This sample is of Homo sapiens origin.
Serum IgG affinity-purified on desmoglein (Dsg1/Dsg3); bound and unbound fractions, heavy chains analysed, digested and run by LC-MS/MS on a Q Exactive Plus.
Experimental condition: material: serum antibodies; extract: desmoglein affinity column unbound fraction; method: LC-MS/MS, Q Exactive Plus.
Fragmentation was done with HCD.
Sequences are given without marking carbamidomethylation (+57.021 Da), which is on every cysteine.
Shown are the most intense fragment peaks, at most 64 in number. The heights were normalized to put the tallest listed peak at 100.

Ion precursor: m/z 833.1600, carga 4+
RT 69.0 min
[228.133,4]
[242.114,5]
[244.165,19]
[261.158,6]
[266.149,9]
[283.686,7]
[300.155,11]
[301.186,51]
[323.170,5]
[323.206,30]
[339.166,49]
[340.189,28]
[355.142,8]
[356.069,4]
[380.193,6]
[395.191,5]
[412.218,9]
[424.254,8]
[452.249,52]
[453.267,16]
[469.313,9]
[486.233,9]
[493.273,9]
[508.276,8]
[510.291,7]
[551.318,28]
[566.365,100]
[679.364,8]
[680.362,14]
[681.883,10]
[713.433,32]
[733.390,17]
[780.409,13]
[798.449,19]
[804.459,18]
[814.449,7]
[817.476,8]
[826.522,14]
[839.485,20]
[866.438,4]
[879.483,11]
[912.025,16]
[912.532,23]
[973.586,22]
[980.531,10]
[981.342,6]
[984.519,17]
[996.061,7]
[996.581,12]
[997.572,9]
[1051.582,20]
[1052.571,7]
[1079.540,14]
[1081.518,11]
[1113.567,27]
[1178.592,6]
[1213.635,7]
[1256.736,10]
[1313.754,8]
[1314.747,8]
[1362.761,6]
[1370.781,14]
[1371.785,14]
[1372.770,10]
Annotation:
y2+ +PK: 244.165
y4+ +PK: 469.313
y5+ +P: 566.365
y5++: 283.686
y6+ +F: 713.433
y7+ +L: 826.522
y8+ +F: 973.586
y11+ +PSV: 1256.736
y12+ +G: 1313.754
y13+ +G: 1370.781
int LGG: 228.133
int GPS: 242.114
int PAP: 266.149
int PPK: 323.206
int PPC: 355.142
int PAPE: 395.191
y12+ M+1: 1314.747
y13+ M+1: 1371.785
Candidate sequences:
1. (+42.01)-ESKYGPPCPSCPAPEFLGGPSVFLFPPKPK [90%]
Monoisotopic mass: 3328.6301 Da | Error: -5.8 ppm | Matched intensity: 32% | Bond coverage: 9 of 29